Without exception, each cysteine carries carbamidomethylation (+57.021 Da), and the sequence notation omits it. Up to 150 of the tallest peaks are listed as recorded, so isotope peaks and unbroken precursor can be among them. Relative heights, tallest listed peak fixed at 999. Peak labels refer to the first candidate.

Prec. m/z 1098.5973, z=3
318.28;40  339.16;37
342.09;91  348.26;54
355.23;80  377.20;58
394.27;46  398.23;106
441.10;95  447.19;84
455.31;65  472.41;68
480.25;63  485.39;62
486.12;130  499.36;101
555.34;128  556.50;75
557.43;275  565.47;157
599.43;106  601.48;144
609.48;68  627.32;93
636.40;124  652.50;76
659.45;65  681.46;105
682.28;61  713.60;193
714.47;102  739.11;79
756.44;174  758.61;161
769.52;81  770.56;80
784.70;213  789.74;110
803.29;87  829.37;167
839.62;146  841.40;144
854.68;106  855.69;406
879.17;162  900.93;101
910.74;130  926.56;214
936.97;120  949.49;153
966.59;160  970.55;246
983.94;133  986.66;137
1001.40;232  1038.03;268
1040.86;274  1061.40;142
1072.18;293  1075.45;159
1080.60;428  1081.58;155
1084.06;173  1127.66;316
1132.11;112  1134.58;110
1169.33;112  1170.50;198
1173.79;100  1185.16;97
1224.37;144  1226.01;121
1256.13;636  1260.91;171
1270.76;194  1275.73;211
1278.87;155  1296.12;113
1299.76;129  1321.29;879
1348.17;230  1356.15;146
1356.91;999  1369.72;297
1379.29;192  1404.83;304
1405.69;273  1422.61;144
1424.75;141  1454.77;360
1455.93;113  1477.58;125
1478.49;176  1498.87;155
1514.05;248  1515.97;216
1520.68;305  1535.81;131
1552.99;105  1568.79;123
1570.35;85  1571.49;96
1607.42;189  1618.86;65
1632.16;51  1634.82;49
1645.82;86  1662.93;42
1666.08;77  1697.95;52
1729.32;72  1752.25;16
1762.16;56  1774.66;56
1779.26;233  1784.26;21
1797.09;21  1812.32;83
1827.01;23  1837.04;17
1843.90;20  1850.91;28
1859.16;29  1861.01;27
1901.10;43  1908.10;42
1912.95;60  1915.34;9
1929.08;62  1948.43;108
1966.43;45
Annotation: 557.43 y5, 713.60 y7 +GV, 784.70 y8 +A, 855.69 y9 +A, 1515.97 y15, 758.61 y15++, 1040.86 y20++, 1424.75 y28++, 1618.86 y31++ +NQF, 447.19 b4, 829.37 b8, 1127.66 b11 +NAL, 1666.08 b16, 1256.13 b24++, 1404.83 b28++, 1478.49 b29++ +F, 1514.05 b30++ +A, 1224.37 y24-H2O++, 926.56 b9-NH3, 1552.99 b15 or y30-H2O++, 714.47 y7 isotope
Best candidate: GNQFPEGVNALSPQIIIGAQYIQAAGVAFALK(+8) (high)
Modifications: a heavy SILAC label on K32; Elemental formula: C145[13C]6H237N37[15N]2O43; Mass error: +0.0 ppm; Explained intensity: 24%; Backbone bonds with an ion: 14 of 31; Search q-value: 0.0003

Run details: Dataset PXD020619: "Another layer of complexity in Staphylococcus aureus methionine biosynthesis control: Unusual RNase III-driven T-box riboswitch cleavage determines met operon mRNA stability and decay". The sample material stems from Staphylococcus aureus subsp. aureus str. Newman. Sample conditions: strain: Newman; material: cells; medium: chemically defined medium without methionine; treatment: methionine addition after methionine deprivation; dose: 10 mM methionine. Proteins were digested with trypsin. The fragment scans are low resolution (about ±0.5 m/z).